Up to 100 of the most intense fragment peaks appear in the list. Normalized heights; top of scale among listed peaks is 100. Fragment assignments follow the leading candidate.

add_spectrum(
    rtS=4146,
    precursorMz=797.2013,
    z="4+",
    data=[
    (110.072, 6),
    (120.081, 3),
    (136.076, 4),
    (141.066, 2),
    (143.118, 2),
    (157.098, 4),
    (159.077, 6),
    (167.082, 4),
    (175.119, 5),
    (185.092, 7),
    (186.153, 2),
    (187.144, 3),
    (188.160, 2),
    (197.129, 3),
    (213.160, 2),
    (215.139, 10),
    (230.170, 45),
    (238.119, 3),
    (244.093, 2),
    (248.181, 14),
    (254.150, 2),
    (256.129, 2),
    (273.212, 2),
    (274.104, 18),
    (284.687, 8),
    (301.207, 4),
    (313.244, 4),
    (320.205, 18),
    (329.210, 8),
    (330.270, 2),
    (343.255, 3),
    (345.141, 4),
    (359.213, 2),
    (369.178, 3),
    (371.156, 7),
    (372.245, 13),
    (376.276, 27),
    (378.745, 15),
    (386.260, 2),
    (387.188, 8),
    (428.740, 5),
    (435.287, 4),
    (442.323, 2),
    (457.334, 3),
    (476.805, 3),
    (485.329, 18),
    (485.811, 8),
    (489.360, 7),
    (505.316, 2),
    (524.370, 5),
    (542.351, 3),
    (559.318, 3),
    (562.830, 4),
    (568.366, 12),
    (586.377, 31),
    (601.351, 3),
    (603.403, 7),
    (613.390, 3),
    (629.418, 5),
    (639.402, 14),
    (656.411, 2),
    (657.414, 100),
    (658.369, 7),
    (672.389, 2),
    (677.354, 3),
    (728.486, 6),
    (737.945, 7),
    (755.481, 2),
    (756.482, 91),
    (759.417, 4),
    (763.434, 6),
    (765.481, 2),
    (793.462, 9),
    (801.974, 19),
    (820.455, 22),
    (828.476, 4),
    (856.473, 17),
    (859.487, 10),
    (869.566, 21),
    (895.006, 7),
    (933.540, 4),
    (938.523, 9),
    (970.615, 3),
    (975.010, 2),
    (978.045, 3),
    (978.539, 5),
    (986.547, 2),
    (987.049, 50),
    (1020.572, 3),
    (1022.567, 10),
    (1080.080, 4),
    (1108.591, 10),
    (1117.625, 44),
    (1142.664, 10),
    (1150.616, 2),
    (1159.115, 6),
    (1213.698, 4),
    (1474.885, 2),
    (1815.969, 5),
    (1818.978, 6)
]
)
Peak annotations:
* 376.276 = y1 +K[TMT6plex]
* 489.360 = y2 +I
* 603.403 = y3 +N
* 763.434 = y4 +C[Carbamidomethyl]
* 820.455 = y5 +G
* 933.540 = y6 +I
* 1020.572 = y7 +S
* 1117.625 = y8 +P
* 559.318 = y8++
* 1474.885 = y9 +K[TMT6plex]
* 737.945 = y9++
* 801.974 = y10++ +Q
* 859.487 = y11++ +D
* 895.006 = y12++ +A
* 938.523 = y13++ +S
* 987.049 = y14++ +P
* 658.369 = y14+++
* 1022.567 = y15++ +A
* 1080.080 = y16++ +D
* 1108.591 = y17++ +G
* 1159.115 = y18++ +T
* 301.207 = b1 +[TMT6plex]-A
* 372.245 = b2 +A
* 485.329 = b3 +I
* 586.377 = b4 +T
* 657.414 = b5 +A
* 756.482 = b6 +V
* 869.566 = b7 +L
* 970.615 = b8 +T
* 1142.664 = b10 +GD
* 1213.698 = b11 +A
* 793.462 = y10-NH3++
* 978.045 = y14-H2O++
* 978.539 = y14-NH3++
* 568.366 = b4-H2O
* 639.402 = b5-H2O
* 273.212 = a1
* 457.334 = a3
* 629.418 = a5
* 728.486 = a6
* 141.066 = internal-TG-H2O
* 157.098 = internal-PS-CO
* 159.077 = internal-TG
* 167.082 = internal-PS-H2O
* 185.092 = internal-PS
* 187.144 = internal-IT-CO
* 197.129 = internal-IT-H2O
* 213.160 = internal-VL
* 215.139 = internal-IT
* 238.119 = internal-APS-H2O
* 244.093 = internal-DQ
* 256.129 = internal-APS
* 274.104 = internal-TGD
* 345.141 = internal-TGDA
* 371.156 = internal-DAPS
* 387.188 = internal-LTGD
* 542.351 = internal-K[TMT6plex]PS
* 601.351 = internal-DQK[TMT6plex]
* 672.389 = internal-ADQK[TMT6plex]
* 856.473 = internal-PSADQK[TMT6plex]
* 230.170 = tag ion
Rank 1: [TMT6plex]-AAITAVLTGDAPSADQK[TMT6plex]PSIGC[Carbamidomethyl]NIK[TMT6plex] [99%]
PTMs: a TMT 6/10/11-plex tag on the N-terminus, a TMT 6/10/11-plex tag on K17, carbamidomethylation on C22 and a TMT 6/10/11-plex tag on K25 | Calculated mass: 3184.7734 Da | Mass error: +0.8 ppm | Bond coverage: 24 of 24 | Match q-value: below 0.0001 | Order not fixed by the main ion series: none

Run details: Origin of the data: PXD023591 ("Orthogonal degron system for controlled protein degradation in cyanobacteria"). The sample was prepared from Synechococcus elongatus PCC 7942 = FACHB-805. Conditions of this sample: strain: PCC 7942; method: TMT labelling, nanoLC-MS/MS Q Exactive HF-X, HCD DDA; mixed conditions: uninduced, 2 h induced, 4 h induced degron system (3 replicates each). Digest: trypsin.